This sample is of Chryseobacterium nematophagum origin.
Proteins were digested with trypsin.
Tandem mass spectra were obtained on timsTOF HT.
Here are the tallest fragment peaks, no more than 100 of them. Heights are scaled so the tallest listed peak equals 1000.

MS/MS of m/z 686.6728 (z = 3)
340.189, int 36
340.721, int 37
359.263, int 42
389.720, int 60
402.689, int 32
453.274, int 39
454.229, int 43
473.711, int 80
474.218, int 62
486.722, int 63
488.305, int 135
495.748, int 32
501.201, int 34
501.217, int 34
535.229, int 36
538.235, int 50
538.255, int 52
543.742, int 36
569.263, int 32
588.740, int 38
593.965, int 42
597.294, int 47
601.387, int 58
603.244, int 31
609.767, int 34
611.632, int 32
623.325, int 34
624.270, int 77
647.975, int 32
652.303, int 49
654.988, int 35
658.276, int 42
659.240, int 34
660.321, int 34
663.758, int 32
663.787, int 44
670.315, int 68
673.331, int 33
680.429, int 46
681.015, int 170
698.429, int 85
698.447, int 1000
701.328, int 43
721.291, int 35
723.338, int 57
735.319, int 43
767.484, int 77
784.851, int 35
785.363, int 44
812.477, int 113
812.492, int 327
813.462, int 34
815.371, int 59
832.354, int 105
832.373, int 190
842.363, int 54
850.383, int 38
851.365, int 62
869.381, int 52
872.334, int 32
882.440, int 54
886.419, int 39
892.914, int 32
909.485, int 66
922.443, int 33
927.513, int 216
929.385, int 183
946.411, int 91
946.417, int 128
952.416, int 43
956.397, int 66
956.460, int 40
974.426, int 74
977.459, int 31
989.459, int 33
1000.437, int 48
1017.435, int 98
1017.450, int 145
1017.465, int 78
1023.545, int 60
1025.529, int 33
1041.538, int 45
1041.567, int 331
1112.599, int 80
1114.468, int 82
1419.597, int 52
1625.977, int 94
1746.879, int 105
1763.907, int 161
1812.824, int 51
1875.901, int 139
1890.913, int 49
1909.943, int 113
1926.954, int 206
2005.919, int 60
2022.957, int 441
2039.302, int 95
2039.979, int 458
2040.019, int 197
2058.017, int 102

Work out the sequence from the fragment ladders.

The 3+ precursor at m/z 686.6728 corresponds to a neutral mass of 2056.997 Da.

For the y series, read from the C-terminus and start from water plus a proton (19.018):
y? 359.263: +340.245 = a gap (residues unknown)
y? 488.305: +129.042 = E
y? 601.387: +113.082 = L/I
y? 698.447: +97.060 = P
y? 812.492: +114.045 = N
y? 927.513: +115.021 = D
y? 1041.567: +114.054 = N
y? 1112.599: +71.032 = A
y? 1763.907: +651.308 = a gap (residues unknown)
y? 1926.954: +163.047 = Y
Subtract the last y ion from the whole peptide (MH+): 131.05 = M

From a start of one proton (1.007), the b ions read from the N-terminal end:
b? 538.235: +537.228 = a gap (residues unknown)
b? 832.373: +294.138 = a mass that would fit F + F
b? 946.411: +114.038 = N
b? 1017.450: +71.039 = A
b? 1812.824: +795.374 = a gap (residues unknown)
Subtract the last b ion from the whole peptide (MH+, less water): 227.17 = possibly K + V (order not shown)

Given the precursor mass, the b ion at 538.235 and the y ion at 1763.907 break bonds that are 243.13 apart: possibly D + K, or R + S (order not shown)
Given the precursor mass, the b ion at 1812.824 and the y ion at 359.263 break bonds that are 113.08 apart: L/I

Together the steps give MY[243.13][294.138]NANDNPLEL[227.17], with each open stretch written as its mass. Any L could be I.

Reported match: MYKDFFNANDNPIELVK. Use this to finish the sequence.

243.13 = KD (calculated 243.122)
294.138 = FF (calculated 294.137)
227.17 = VK (calculated 227.163)
Its calculated mass is 2056.993 Da, and the precursor gives 2056.997.

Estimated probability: 0.99
Annotated peaks:
internal PIE 340.19
y(6)-H2O++ 340.72
y(3) 359.26
internal PIEL 453.27
internal NPIE 454.23
b(7)++ 473.71
y(4) 488.31
b(4) 538.24
y(5) 601.39
y(6)-H2O 680.43
y(6) 698.45
y(7) 812.49
b(6) 832.37
b(14)++ 850.38
y(15)++ 882.44
y(8) 927.51
b(7)-NH3 929.39
b(7) 946.41
b(16)++ 956.46
a(8) 989.46
b(8)-NH3 1000.44
b(8) 1017.45
y(9)-H2O 1023.55
y(9) 1041.57
y(10) 1112.60
b(9)-NH3 1114.47
y(15)-NH3 1746.88
y(15) 1763.91
b(15) 1812.82
y(16)-NH3 1909.94
y(16) 1926.95
precursor 2058.02